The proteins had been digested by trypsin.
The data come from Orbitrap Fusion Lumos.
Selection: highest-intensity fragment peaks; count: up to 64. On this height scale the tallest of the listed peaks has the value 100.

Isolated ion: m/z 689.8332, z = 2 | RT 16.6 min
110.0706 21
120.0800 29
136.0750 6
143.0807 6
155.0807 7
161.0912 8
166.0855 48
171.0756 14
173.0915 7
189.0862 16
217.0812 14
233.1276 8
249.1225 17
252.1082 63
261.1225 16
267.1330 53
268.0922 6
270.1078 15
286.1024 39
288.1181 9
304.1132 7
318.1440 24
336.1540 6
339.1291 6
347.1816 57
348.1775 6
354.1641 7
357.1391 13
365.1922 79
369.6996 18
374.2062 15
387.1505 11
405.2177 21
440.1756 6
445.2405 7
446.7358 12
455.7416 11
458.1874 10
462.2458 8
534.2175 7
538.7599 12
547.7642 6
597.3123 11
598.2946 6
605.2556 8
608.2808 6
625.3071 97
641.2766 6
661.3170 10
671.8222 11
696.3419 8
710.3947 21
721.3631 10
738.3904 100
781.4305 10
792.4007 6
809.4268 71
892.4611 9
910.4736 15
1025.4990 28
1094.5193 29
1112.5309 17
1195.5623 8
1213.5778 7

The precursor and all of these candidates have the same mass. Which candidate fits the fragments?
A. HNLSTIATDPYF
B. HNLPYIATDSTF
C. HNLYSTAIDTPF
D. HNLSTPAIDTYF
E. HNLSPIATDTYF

Best fit: B

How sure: 99%
Fragment ions:
- 738.3904: b_6
- 625.3071: b_5
- 365.1922: b_3
- 809.4268: b_7
- 252.1082: b_2
- 347.1816: b_3-H2O
- 267.1330: y_2
- 166.0855: y_1
- 286.1024: internal-TDS-H2O
- 120.0800: imm F
- 1094.5193: b_10-H2O
- 1025.4990: b_9
- 405.2177: b_7++
- 110.0706: imm H
- 710.3947: a_6
- 369.6996: b_6++
- 249.1225: y_2-H2O
- 1112.5309: b_10
- 261.1225: internal-PY
- 189.0862: internal-ST
- 270.1078: internal-ATD-H2O
- 374.2062: internal-LPY
- 910.4736: b_8
- 171.0756: internal-ST-H2O
- 217.0812: internal-TD
- 446.7358: b_8-H2O++
- 597.3123: a_5
- 455.7416: b_8++
- 781.4305: a_7
- 661.3170: internal-PYIATD
- 721.3631: b_6-NH3
- 892.4611: b_8-H2O
- 288.1181: internal-ATD
- 233.1276: internal-PY-CO
- 462.2458: b_4
- 1195.5623: b_11-H2O
- 161.0912: internal-ST-CO
- 173.0915: internal-AT
- 304.1132: internal-TDS
- 155.0807: internal-AT-H2O
- 445.2405: internal-PYIA
- 1213.5778: b_11
- 354.1641: y_3
- 598.2946: b_11-H2O++
- 547.7642: b_10-H2O++
- 792.4007: b_7-NH3
- 336.1540: y_3-H2O
- 608.2808: b_5-NH3
- 136.0750: imm Y
- 641.2766: y_6